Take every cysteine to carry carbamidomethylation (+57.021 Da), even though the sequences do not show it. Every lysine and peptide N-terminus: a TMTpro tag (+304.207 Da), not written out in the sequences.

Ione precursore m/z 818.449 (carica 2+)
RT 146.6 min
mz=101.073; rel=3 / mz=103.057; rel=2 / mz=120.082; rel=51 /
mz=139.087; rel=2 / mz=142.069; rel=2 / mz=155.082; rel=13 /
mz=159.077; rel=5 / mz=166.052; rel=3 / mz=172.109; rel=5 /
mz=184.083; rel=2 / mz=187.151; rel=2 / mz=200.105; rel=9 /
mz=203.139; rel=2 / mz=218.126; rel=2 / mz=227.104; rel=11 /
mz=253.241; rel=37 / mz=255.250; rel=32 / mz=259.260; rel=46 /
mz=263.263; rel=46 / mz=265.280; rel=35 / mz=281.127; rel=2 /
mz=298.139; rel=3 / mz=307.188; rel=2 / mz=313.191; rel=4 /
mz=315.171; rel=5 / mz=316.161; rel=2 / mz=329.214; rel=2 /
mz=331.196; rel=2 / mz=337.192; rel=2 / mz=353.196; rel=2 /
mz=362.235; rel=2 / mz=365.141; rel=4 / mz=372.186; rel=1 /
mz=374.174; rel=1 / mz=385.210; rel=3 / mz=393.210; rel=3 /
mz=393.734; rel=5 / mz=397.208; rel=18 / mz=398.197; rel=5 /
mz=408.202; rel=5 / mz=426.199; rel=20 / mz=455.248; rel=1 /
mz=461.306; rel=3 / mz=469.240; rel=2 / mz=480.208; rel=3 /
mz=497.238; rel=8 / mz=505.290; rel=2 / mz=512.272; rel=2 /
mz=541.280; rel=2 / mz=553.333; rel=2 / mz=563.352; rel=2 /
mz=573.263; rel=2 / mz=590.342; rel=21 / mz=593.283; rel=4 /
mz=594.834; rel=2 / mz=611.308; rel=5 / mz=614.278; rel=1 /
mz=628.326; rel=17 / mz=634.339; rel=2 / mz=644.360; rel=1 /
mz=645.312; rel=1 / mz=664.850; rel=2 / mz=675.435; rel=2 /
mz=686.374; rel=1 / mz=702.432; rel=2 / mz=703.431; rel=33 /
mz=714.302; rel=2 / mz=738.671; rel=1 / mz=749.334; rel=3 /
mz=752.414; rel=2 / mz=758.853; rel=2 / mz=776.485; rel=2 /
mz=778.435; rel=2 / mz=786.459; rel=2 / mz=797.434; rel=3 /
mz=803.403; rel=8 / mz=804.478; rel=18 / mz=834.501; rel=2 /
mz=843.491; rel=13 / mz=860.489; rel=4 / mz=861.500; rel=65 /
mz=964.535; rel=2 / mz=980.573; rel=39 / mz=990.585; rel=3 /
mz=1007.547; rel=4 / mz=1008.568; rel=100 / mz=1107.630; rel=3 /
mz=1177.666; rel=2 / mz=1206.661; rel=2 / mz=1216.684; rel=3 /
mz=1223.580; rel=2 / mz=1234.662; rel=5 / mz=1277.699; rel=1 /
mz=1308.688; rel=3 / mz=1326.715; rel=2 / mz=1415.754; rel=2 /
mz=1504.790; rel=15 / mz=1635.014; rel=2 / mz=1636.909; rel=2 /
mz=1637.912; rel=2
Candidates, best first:
* GVEITGFPEAQAL (confidence 0.99)
Modifications: only the fixed ones
Elemental formula: C68[13C]7H119N15[15N]2O23
Calculated monoisotopic mass: 1634.8840 Da
Intensity explained: 53%
Bonds covered: 11 of 12
Measured neutral mass: 1634.883 Da
Cleavage: one end was not made by the enzyme
Annotation: y2 (203.139), y3 (331.196), y6 (628.326), b1 (362.235), b2 (461.306), b3 (590.342), b4 (703.431), b5 (804.478), b6 (861.500), b7 (1008.568), b9 (1234.662), b12 (1504.790), y4-NH3 (385.210), y6-NH3 (611.308), b6-H2O (843.491), b11-H2O (1415.754), a4 (675.435), a5 (776.485), a7 (980.573), a9 (1206.661), internal TG (159.077), internal PE (227.104), internal PEA (298.139), internal PEAQ (426.199), internal PEAQA (497.238), immonium F (120.082)

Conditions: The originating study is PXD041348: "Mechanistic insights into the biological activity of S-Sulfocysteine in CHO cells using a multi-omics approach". In terms of species, the sample is from Cricetulus griseus. Sample conditions: run type: fraction series; strain: CHO-K1 GS; material: cells; extract: tryptic peptides, high pH reversed-phase fraction; fraction: fraction 2. Enzyme: trypsin. Which instrument? timsTOF Pro.